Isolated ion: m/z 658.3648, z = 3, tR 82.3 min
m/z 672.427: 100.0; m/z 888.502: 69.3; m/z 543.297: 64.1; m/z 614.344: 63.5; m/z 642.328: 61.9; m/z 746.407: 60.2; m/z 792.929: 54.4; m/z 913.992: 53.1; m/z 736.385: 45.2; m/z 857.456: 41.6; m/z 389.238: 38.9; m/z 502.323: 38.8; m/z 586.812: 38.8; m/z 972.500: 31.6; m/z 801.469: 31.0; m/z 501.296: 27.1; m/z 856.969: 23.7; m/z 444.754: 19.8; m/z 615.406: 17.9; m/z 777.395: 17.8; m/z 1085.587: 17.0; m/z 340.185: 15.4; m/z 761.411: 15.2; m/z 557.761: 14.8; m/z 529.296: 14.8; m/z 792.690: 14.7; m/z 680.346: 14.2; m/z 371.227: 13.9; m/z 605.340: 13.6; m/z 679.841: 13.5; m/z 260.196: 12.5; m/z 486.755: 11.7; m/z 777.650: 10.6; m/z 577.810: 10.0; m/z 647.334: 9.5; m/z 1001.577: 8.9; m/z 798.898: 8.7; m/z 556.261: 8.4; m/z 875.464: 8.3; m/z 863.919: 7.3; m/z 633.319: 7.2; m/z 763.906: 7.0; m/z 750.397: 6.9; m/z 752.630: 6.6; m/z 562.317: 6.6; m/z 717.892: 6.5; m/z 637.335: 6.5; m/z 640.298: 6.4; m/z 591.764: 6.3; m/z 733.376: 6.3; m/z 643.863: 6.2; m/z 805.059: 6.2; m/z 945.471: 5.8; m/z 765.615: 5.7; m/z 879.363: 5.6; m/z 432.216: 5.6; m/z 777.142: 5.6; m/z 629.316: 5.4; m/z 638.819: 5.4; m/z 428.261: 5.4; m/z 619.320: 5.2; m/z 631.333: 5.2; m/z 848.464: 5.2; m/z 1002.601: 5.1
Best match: LFEKEVPEISEGLIEIK
Confidence: 99%
Modifications: none
Formula: C91H149N19O29
Mass error: -2.2 ppm
Matched intensity: 80%
Bonds covered: 12 of 16
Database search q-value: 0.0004
Fragment matches: 260.196 [y2] | 389.238 [y3] | 502.323 [y4] | 615.406 [y5] | 672.427 [y6] | 801.469 [y7] | 888.502 [y8] | 444.754 [y8²⁺] | 1001.577 [y9] | 501.296 [y9²⁺] | 614.344 [y11²⁺] | 856.969 [y15²⁺] | 647.334 [b5] | 746.407 [b6] | 972.500 [b8] | 486.755 [b8²⁺] | 1085.587 [b9] | 543.297 [b9²⁺] | 586.812 [b10²⁺] | 679.841 [b12²⁺] | 736.385 [b13²⁺] | 792.929 [b14²⁺] | 857.456 [b15²⁺] | 913.992 [b16²⁺] | 371.227 [y3-H2O] | 605.340 [y11-H2O²⁺] | 577.810 [b10-H2O²⁺] | 642.328 [b11-H2O²⁺] | 340.185 [int PEI] | 556.261 [int PEISE] | 680.346 [b12²⁺+i]

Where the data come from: Enzymatic digestion was performed using trypsin. Instrument: LTQ Orbitrap Velos; fragmentation: CID.